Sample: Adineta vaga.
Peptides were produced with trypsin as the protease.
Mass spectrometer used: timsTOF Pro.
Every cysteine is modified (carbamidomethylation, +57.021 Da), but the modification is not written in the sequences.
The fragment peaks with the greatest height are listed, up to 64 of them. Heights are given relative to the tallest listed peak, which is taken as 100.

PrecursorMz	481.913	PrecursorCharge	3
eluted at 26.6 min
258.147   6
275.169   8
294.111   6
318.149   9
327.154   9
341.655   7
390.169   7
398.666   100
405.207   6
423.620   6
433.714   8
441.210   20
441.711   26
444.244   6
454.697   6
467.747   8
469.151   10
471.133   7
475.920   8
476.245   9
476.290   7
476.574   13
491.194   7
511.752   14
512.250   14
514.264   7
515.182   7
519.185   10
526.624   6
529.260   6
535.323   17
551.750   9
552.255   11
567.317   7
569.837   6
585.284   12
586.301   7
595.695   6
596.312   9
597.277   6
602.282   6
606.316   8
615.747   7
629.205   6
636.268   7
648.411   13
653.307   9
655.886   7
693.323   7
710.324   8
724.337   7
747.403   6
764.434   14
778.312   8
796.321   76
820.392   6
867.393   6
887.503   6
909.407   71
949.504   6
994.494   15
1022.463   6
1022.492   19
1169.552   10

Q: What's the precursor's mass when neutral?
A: It is 1442.717 Da, since (m/z − 1.00728) × 3 gives that value.

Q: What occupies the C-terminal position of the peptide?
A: Lysine, i.e. K.

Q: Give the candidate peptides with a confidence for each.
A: HREEEDILFQK (confident, 99%)

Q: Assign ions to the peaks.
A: 275.169: y2; 535.323: y4; 648.411: y5; 552.255: b4; 796.321: b6; 398.666: b6++; 909.407: b7; 1022.492: b8; 511.752: b8++; 1169.552: b9; 585.284: b9++; 258.147: y2-NH3; 405.207: y3-NH3; 778.312: b6-H2O; 994.494: a8; 476.245: precursor-NH3+++; 512.250: b8++ isotope